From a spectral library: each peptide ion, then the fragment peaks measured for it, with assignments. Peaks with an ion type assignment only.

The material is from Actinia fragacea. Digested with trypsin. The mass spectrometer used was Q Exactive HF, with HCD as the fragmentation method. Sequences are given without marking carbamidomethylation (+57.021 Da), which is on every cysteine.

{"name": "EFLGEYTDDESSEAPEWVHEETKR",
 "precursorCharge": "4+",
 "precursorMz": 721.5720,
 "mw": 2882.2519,
 "msms": [[102.06, 34, "a_1"], [120.08, 12, "F immonium"], [136.08, 34, "Y immonium"], [147.08, 6, "internal SS-CO"], [159.09, 7, "W immonium"], [173.09, 5, "internal EA-CO"], [175.07, 5, "internal SS"], [175.12, 16, "y_1"], [187.07, 14, "internal GE"], [189.09, 7, "internal TD-CO"], [199.07, 8, "internal TD-H2O"], [199.11, 5, "internal PE-CO"], [201.09, 6, "internal EA"], [217.08, 24, "internal TD"], [227.10, 13, "internal PE"], [231.06, 7, "internal DD"], [245.08, 10, "internal DE"], [249.12, 27, "a_2"], [259.11, 9, "b_2-H2O"], [265.12, 8, "internal YT"], [277.12, 26, "b_2"], [282.14, 5, "internal LGE-H2O"], [286.10, 7, "internal ESS-H2O"], [288.12, 5, "internal SEA"], [300.16, 15, "internal LGE"], [304.11, 6, "internal ESS"], [314.10, 4, "internal TDD-H2O"], [332.11, 9, "internal TDD"], [350.14, 7, "internal GEY"], [360.10, 5, "internal DDE"], [362.20, 8, "a_3"], [372.19, 17, "b_3-H2O"], [400.21, 7, "y_6++"], [404.26, 6, "y_3"], [413.18, 13, "internal PEW"], [429.22, 9, "b_4-H2O"], [437.55, 14, "y_10+++"], [461.15, 6, "internal TDDE"], [495.17, 8, "internal YTDD"], [512.25, 4, "internal PEWV"], [533.30, 8, "y_4"], [542.78, 17, "y_8++"], [558.25, 10, "b_5-H2O"], [576.27, 11, "b_5"], [607.30, 7, "y_9++"], [655.83, 100, "y_10++"], [662.35, 15, "y_5"], [691.35, 46, "y_11++"], [739.33, 8, "b_6"], [746.86, 9, "y_12-H2O++"], [755.87, 16, "y_12++"], [799.40, 57, "y_6"], [842.90, 30, "y_14++"], [907.42, 7, "y_15++"], [964.93, 6, "y_16++"], [1022.45, 9, "y_17++"], [1070.43, 7, "b_9"], [1084.55, 14, "y_8"], [1213.59, 7, "y_9"], [1310.65, 22, "y_10"]]}
Estimated confidence: 0.99

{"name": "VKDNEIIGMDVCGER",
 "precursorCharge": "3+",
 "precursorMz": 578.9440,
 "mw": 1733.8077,
 "msms": [[102.06, 11, "E immonium"], [104.05, 31, "M immonium"], [133.04, 13, "C(cam) immonium"], [158.09, 8, "y_1-NH3"], [161.07, 15, "internal GM-CO"], [175.12, 29, "y_1"], [187.11, 20, "internal DV-CO"], [189.07, 15, "internal GM"], [202.08, 5, "internal DN-CO"], [215.10, 7, "internal DV"], [215.14, 8, "internal EI-CO"], [228.17, 5, "b_2"], [230.08, 7, "internal DN"], [243.13, 6, "internal EI"], [244.09, 10, "internal NE"], [247.08, 8, "internal MD"], [261.11, 7, "y_4++"], [304.10, 20, "internal GMD"], [310.65, 5, "y_5++"], [343.20, 4, "b_3"], [344.16, 5, "y_3-NH3"], [347.10, 4, "internal CGE"], [357.18, 9, "internal NEI"], [359.12, 22, "internal DNE"], [361.18, 34, "y_3"], [417.18, 7, "internal IGMD"], [457.25, 4, "b_4"], [472.20, 14, "internal DNEI"], [487.21, 5, "internal KDNE"], [504.19, 15, "y_4-NH3"], [521.21, 93, "y_4"], [568.27, 6, "b_5-H2O"], [569.26, 11, "b_5-NH3"], [586.28, 37, "b_5"], [620.28, 71, "y_5"], [671.37, 10, "a_6"], [681.35, 4, "b_6-H2O"], [682.34, 12, "b_6-NH3"], [699.37, 52, "b_6"], [735.31, 85, "y_6"], [812.45, 9, "b_7"], [866.35, 20, "y_7"], [869.47, 14, "b_8"], [923.37, 100, "y_8"], [1036.45, 17, "y_9"], [1115.54, 10, "b_10"]]}
Estimated confidence: 0.98